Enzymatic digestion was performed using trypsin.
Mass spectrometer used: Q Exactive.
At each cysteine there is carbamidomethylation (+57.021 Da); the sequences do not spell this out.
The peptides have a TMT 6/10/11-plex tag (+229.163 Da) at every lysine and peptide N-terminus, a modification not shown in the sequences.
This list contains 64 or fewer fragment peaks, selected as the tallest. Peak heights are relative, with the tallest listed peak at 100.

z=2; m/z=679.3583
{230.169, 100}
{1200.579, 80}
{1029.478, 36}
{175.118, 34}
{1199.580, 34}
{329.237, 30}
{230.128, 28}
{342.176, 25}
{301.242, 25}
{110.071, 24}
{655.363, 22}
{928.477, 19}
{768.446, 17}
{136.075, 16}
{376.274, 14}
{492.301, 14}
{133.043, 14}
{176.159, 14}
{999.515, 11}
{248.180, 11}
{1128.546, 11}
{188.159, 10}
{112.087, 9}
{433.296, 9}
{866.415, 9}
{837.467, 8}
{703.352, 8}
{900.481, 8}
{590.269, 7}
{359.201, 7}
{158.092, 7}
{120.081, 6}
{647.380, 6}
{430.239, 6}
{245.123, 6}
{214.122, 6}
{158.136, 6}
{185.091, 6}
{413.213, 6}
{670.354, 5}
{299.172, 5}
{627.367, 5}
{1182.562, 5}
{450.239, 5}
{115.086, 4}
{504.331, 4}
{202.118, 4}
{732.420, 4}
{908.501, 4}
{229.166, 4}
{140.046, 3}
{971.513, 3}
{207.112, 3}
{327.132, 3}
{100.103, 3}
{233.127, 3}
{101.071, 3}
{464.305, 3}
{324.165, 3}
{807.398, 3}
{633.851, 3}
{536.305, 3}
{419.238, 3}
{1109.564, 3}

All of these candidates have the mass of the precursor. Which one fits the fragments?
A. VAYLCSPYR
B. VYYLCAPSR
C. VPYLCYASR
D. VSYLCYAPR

B
Number of matched b and y ions: 3 for A, 13 for B, 3 for C and 3 for D.

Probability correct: 0.99
Fragment annotation: 175.118 y1, 359.201 y3, 430.239 y4, 590.269 y5, 703.352 y6, 866.415 y7, 1029.478 y8, 329.237 b1, 492.301 b2, 655.363 b3, 768.446 b4, 928.477 b5, 999.515 b6, 158.092 y1-NH3, 245.123 y2-NH3, 342.176 y3-NH3, 413.213 y4-NH3, 207.112 y4-NH3++, 301.242 a1, 464.305 a2, 627.367 a3, 900.481 a5, 971.513 a6, 670.354 p-H2O++, 185.091 int(PS), 327.132 int(YY), 112.087 immonium R-NH3, 133.043 immonium C(cam), 136.075 immonium Y, 230.169 intact tag